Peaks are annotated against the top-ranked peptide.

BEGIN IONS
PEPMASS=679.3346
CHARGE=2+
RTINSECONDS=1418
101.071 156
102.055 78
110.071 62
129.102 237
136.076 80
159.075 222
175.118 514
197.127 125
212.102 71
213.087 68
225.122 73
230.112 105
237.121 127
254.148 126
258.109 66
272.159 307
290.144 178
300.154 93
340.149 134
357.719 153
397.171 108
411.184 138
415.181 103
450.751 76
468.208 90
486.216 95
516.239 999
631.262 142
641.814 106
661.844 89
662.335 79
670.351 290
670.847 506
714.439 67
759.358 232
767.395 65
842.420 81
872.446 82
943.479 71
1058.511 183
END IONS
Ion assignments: y4 (516.24), y1 (175.12), a2 (272.16), y6 (759.36), a1 (159.08), y9 (1058.51), y2 (290.14), y5 (631.26), b3-18 (397.17), b3 (415.18), b4 (486.22), b2 (300.15), b4-18 (468.21), y7 (872.45), b7 (842.42), E immonium (102.06), y8 (943.48), internal DP (213.09)
Top hit: [+57.0215]-ELDAIKDPEDR
How sure: low, 40%
Close rivals: E[+57.0215]LDAIKDPEDR (very low, 30%)
Localization is not certain.

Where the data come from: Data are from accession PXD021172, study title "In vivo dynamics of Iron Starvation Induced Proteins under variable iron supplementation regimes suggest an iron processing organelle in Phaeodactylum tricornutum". Organism of origin: Phaeodactylum tricornutum. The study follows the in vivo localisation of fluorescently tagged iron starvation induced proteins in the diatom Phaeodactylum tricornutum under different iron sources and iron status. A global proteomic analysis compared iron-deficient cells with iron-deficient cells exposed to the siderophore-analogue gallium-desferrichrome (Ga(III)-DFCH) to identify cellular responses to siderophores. Sample conditions: material: cells. The proteins had been digested by trypsin. Spectra from Q Exactive Plus.